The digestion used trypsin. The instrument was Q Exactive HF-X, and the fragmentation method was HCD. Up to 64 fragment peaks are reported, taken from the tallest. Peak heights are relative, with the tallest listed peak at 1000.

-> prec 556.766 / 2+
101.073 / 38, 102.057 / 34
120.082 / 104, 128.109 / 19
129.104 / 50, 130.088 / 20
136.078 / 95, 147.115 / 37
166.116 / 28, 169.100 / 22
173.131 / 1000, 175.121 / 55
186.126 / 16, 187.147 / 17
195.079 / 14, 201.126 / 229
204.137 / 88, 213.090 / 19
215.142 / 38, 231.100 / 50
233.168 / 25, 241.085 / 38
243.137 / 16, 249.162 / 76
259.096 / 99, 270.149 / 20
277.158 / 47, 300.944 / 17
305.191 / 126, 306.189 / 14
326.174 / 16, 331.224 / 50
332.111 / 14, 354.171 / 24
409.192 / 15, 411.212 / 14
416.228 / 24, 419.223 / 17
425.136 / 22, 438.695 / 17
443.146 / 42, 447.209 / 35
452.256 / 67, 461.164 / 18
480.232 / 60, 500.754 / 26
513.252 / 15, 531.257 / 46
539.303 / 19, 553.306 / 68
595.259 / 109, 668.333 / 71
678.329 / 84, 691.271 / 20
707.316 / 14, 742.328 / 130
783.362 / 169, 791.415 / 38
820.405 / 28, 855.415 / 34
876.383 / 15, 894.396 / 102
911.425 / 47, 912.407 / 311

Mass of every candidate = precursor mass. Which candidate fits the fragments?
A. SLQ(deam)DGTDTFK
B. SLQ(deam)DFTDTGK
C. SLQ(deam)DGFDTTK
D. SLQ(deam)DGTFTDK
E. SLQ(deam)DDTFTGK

Answer: E (SLQ(deam)DDTFTGK).

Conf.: secure
Interpreted peaks:
ion	m/z
immonium F	120.082
y(1)-H2O	129.104
y(1)-NH3	130.088
y(1)	147.115
a(2)	173.131
y(2)-H2O	186.126
b(2)	201.126
y(2)	204.137
internal LQ(deam)-CO	215.142
internal LQ(deam)	243.137
y(5)++	277.158
internal DDT	332.111
y(4)	452.256
y(9)++	513.252
y(5)	553.306
y(6)	668.333
y(7)	783.362
y(8)-H2O	894.396
y(8)	912.407